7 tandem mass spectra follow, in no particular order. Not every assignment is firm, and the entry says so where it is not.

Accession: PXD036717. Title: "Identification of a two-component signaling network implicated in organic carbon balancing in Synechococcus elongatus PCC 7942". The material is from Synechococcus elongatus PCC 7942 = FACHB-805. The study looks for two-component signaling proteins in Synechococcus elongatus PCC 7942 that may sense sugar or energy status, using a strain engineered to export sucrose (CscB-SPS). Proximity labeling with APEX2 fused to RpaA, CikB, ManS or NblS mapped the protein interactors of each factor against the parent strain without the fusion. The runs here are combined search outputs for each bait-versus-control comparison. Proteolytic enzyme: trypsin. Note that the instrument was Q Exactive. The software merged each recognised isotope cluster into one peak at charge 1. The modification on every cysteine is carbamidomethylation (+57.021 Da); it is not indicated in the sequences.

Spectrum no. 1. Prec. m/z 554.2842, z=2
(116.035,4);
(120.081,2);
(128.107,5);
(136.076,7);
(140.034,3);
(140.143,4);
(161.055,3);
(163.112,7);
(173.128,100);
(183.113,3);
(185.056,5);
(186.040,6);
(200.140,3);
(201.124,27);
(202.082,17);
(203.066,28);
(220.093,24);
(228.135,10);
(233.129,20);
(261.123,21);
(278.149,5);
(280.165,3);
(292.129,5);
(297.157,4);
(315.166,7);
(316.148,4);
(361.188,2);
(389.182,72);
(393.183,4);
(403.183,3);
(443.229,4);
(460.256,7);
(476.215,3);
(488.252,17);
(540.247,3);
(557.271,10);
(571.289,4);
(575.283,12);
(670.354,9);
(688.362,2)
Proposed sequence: unidentified

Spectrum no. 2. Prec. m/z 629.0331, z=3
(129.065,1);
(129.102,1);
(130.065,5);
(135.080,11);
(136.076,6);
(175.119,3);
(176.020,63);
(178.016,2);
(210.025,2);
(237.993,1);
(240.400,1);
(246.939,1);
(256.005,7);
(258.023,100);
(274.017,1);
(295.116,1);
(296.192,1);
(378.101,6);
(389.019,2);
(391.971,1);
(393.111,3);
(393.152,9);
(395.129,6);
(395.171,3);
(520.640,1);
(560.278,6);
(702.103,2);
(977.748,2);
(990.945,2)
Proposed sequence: unassigned

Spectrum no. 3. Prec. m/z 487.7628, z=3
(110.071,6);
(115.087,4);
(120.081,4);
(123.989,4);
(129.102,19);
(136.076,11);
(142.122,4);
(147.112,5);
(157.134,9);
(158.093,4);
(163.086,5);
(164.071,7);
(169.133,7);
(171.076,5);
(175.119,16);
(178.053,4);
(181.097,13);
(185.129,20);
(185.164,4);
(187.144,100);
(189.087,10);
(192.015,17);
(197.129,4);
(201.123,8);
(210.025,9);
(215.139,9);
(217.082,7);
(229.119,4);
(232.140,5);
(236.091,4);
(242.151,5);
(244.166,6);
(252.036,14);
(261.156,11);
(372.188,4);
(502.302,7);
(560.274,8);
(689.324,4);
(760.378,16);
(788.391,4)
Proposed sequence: not identified

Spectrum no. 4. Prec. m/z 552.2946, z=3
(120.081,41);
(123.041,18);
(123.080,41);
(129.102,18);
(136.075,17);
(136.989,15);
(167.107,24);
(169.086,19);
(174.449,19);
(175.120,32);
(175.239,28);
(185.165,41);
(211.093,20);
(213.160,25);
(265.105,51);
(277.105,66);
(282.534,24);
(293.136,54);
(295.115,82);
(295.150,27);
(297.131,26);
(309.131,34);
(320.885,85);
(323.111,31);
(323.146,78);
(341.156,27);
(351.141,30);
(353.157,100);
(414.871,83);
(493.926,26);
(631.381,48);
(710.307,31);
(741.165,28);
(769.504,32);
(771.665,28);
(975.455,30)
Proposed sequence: no confident match

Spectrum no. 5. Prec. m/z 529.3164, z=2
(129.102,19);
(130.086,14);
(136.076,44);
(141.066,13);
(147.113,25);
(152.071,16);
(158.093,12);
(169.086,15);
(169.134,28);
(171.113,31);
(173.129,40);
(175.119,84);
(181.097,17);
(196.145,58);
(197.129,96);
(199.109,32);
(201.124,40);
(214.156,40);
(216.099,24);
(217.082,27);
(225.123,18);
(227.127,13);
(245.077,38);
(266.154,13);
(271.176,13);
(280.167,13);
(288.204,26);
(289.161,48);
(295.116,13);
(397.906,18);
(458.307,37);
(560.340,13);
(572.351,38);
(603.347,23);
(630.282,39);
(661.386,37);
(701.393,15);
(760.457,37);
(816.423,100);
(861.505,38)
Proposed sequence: VPTVTTIAGAK, probable
Fragment assignments: 129.102 y1-H2O; 130.086 y1-NH3; 147.113 y1; 169.134 a2; 197.129 b2; 201.124 y2-NH3; 280.167 b3-H2O; 560.340 y6; 661.386 y7; 760.457 y8; 861.505 y9

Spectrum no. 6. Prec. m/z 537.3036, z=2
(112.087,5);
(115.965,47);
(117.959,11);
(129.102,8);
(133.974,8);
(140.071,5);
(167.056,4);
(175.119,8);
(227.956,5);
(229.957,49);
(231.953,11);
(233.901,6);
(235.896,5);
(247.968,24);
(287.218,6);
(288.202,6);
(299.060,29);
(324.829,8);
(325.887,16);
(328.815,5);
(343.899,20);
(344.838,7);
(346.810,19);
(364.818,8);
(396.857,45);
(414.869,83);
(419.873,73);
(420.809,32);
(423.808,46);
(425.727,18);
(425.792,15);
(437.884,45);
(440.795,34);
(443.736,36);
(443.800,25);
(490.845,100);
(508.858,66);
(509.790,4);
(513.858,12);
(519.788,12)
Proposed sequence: unidentified

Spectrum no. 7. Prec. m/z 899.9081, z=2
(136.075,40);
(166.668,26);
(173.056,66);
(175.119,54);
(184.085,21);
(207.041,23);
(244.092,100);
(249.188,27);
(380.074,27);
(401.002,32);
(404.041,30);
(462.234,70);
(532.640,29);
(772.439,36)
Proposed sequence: DGAQFDAM[Oxidation]LEM[Oxidation]VQGVR, outside chance
Fragment assignments: 173.056 b2; 175.119 y1; 244.092 b3